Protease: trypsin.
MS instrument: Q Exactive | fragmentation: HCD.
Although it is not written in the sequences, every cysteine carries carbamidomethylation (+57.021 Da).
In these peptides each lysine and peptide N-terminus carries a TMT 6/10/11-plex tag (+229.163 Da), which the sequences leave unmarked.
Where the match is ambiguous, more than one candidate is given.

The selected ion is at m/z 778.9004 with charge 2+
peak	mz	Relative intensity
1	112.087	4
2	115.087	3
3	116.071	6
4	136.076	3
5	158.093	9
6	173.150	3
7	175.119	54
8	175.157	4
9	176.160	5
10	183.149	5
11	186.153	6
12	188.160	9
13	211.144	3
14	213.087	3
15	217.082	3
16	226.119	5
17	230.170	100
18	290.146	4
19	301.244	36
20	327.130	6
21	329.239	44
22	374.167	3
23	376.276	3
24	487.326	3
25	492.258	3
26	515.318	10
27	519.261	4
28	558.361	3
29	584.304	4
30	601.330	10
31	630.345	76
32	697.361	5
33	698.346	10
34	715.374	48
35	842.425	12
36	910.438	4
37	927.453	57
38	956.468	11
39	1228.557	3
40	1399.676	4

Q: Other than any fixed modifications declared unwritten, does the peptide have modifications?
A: No modification to report.

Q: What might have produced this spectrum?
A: VWDPDNPLTDR [near certain, 99%]

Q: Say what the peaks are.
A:
175.119: y1 +R
290.146: y2 +D
601.330: y5 +PLT
715.374: y6 +N
927.453: y8 +PD
1228.557: y10 +WD
329.239: b1 +V
515.318: b2 +W
630.345: b3 +D
842.425: b5 +PD
956.468: b6 +N
158.093: y1-NH3
374.167: y3-NH3
584.304: y5-NH3
697.361: y6-H2O
698.346: y6-NH3
301.244: a1
487.326: a2
183.149: internal PL-CO
211.144: internal PL
213.087: internal DP
217.082: internal TD
327.130: internal PDN
112.087: immonium R-NH3
230.170: intact tag